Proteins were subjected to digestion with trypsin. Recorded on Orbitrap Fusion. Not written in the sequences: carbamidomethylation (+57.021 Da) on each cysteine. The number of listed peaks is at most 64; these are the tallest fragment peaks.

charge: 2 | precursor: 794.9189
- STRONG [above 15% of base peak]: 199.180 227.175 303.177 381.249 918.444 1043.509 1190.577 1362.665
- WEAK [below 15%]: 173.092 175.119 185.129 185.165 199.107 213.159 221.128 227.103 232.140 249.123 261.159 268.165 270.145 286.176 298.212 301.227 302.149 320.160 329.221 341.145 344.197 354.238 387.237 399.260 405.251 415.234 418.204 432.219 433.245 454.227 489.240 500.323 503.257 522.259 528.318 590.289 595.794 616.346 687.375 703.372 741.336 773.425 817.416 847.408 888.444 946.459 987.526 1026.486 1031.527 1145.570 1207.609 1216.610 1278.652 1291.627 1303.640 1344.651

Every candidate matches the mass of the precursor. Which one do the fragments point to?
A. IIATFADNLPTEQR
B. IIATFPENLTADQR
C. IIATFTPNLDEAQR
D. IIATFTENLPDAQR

The answer is IIATFPENLTADQR, option B.

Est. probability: 0.99
What each peak is:
- 173.09: int. AT
- 175.12: y1
- 185.13: int. IA
- 199.11: int. PE-CO
- 199.18: a2
- 221.13: int. TF-CO
- 227.10: int. PE
- 227.18: b2
- 249.12: int. TF
- 268.17: int. IAT-H2O
- 286.18: int. IAT
- 298.21: b3
- 302.15: int. ATF-H2O
- 303.18: y2
- 320.16: int. ATF
- 341.15: int. PEN
- 381.25: b4-H2O
- 399.26: b4
- 418.20: y3
- 433.25: int. IATF
- 454.23: int. PENL
- 489.24: y4
- 522.26: y9²⁺
- 528.32: b5-H2O
- 590.29: y5
- 595.79: y10²⁺
- 703.37: y6
- 817.42: y7
- 946.46: y8
- 1026.49: y9-NH3
- 1043.51: y9
- 1190.58: y10
- 1291.63: y11
- 1344.65: y12-H2O
- 1362.67: y12